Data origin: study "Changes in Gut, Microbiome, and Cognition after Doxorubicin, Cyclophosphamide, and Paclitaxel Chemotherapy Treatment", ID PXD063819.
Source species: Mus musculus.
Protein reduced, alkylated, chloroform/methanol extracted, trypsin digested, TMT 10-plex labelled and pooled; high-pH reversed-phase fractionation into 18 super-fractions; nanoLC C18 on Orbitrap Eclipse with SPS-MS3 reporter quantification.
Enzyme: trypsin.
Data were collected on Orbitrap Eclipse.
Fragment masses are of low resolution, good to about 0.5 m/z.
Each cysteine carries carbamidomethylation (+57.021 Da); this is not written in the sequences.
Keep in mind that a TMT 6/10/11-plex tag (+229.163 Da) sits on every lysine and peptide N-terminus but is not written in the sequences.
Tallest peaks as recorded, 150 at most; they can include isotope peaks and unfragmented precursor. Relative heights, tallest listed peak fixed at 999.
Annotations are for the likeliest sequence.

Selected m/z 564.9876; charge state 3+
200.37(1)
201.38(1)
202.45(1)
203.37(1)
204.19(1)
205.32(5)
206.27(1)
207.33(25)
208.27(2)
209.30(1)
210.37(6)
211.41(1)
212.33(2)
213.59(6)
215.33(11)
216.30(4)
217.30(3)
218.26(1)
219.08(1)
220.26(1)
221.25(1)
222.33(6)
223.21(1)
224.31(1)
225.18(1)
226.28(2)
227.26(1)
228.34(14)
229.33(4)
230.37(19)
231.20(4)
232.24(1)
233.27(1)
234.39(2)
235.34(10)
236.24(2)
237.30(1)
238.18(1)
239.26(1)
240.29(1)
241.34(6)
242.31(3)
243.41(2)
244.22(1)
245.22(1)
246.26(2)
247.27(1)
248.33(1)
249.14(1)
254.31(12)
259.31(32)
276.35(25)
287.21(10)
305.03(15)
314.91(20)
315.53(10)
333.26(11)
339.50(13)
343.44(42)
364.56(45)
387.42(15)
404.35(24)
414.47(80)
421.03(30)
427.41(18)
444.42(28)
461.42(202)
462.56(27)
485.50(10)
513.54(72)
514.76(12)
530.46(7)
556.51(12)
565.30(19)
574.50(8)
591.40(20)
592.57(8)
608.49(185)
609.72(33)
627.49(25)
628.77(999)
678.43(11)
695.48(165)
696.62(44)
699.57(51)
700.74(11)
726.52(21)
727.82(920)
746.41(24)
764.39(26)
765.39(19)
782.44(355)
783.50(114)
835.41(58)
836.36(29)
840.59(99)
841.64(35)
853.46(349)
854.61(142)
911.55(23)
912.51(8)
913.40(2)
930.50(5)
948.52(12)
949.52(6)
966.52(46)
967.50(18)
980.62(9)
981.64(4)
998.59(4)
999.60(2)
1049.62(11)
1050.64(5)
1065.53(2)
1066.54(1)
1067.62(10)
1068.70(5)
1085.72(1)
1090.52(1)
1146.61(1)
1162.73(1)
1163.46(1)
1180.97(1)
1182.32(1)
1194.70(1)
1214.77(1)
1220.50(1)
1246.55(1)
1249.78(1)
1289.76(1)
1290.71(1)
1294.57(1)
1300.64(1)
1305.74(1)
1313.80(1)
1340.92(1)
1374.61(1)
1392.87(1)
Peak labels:
y2-NH3+	259.31
y2+	276.35
b1+	343.44
y3+	404.35
b2+	414.47
y4-NH3+	444.42
y4+	461.42
y4+ M+1	462.56
b3+	513.54
y5+	608.49
b4+	628.77
y6+	695.48
y6+ M+1	696.62
a5+	699.57
b5+	727.82
y7+	782.44
y7+ M+1	783.50
b6+	840.59
b6+ M+1	841.64
y8+	853.46
y8+ M+1	854.61
b7+	911.55
b7+ M+1	912.51
y9+	966.52
y9+ M+1	967.50
Hits:
#1 LAVDVIASSFGQTR | very high, 99%
Molecular formula: C72[13C]4H126N19[15N]O23 | Monoisotopic mass: 1691.9409 Da | Precursor error: +0.0 ppm | Matched intensity: 84% | Backbone bonds with an ion: 12 of 13 | Protein: Arginase-2, mitochondrial (Arg2, O08691) | Protein positions: 314-327 | Species: Mus musculus | Neutral mass: 1691.941 Da